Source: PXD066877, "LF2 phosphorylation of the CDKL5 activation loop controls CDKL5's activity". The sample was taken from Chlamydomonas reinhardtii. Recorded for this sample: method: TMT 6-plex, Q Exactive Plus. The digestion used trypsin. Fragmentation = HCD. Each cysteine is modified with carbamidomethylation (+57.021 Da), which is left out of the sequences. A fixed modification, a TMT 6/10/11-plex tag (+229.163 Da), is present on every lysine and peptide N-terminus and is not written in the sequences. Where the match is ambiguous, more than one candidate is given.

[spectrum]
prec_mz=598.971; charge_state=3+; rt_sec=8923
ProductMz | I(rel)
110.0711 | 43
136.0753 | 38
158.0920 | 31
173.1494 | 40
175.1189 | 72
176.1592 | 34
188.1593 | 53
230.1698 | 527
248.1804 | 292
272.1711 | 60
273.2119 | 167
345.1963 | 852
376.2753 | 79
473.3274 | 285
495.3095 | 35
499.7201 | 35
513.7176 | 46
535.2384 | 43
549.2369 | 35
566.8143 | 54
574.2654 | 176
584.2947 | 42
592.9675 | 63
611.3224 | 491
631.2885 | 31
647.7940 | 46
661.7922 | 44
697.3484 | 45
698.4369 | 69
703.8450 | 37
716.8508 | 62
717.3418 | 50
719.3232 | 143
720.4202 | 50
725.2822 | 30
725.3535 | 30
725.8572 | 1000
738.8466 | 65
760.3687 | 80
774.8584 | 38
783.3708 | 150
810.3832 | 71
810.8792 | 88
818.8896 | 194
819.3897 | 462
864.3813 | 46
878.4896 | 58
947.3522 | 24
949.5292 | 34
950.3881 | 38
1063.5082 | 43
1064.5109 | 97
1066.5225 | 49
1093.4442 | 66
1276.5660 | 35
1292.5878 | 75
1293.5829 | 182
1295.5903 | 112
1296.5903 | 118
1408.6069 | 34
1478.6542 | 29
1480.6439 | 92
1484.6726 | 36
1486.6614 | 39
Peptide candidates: no peptide assigned
Observed mass: 1793.891 Da